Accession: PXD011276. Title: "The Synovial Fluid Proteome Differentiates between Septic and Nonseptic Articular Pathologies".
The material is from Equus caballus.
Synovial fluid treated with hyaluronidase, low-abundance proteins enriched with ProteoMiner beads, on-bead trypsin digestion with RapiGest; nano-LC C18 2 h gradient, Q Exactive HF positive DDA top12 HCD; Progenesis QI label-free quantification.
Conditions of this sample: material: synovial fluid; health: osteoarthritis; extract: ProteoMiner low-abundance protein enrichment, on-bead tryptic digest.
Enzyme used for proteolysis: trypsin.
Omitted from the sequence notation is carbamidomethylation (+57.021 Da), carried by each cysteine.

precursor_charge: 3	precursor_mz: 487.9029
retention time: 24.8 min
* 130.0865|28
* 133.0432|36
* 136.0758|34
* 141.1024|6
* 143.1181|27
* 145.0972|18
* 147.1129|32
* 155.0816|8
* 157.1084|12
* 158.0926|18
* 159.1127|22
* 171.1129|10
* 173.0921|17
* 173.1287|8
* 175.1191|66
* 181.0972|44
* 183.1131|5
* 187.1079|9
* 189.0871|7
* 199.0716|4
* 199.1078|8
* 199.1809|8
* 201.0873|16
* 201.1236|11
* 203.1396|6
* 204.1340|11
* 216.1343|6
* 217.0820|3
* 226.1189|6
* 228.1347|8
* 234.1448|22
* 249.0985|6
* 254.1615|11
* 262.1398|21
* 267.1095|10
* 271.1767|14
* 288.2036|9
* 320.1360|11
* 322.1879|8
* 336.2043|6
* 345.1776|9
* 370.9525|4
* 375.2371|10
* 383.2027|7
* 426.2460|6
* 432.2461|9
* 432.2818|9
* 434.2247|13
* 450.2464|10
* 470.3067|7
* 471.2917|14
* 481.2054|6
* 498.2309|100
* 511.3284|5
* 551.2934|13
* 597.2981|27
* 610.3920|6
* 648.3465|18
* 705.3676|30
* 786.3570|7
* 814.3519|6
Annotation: 175.12 y1, 322.19 y2, 450.25 y3, 551.29 y4, 648.35 y5, 705.37 y6, 254.16 b2, 383.20 b3, 498.23 b4, 597.30 b5, 814.35 b7, 157.11 y1-H2O, 158.09 y1-NH3, 481.21 b4-NH3, 786.36 a7, 133.04 C(cam) immonium
Assignment: RPEDVCGPTQFR
Assignment confidence: very high
PTMs: only the fixed ones
Elemental formula: C61H96N20O20S
Calculated mass: 1460.6830 Da
Precursor mass error: +2.6 ppm
Explained intensity: 41%
Protein: Basement membrane-specific heparan sulfate proteoglycan core protein (HSPG2, F7DMY7)
Position in protein: 385-396
Observed mass: 1460.687 Da